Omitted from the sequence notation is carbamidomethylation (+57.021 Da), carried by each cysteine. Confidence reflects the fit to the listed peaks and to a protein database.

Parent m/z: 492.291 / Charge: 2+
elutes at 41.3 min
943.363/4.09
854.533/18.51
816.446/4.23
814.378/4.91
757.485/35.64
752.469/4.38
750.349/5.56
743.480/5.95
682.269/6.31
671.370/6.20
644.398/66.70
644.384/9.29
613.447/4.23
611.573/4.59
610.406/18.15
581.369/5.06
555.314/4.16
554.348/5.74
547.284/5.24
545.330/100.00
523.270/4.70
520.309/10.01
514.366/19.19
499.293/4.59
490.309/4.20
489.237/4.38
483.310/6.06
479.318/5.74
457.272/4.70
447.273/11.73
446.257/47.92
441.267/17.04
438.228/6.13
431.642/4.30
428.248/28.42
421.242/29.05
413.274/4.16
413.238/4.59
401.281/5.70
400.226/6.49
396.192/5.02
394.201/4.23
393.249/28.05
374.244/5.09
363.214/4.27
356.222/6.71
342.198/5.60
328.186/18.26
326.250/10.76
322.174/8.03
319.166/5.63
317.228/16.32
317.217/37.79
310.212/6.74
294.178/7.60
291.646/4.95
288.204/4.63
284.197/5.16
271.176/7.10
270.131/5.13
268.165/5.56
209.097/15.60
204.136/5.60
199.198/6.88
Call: EPLVVELGK (99%)
Modifications: none | Molecular formula: C45H78N10O14 | Explained intensity: 53% | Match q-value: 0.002 | Precursor neutral mass: 982.567 Da
Annotated peaks: 204.136 = y2+, 310.212 = int. PLV, 317.217 = y3+, 322.174 = b3-H2O+, 328.186 = int. VVE, 421.242 = b4-H2O+, 428.248 = y4-H2O+, 446.257 = y4+, 520.309 = b5-H2O+, 545.330 = y5+, 644.398 = y6+, 757.485 = y7+, 854.533 = y8+

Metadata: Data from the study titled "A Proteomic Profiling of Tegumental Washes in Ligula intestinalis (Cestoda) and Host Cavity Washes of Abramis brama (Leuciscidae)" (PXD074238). The sample: extract: PBS wash with protease inhibitors. For digestion, trypsin was used. Data were collected on timsTOF Pro.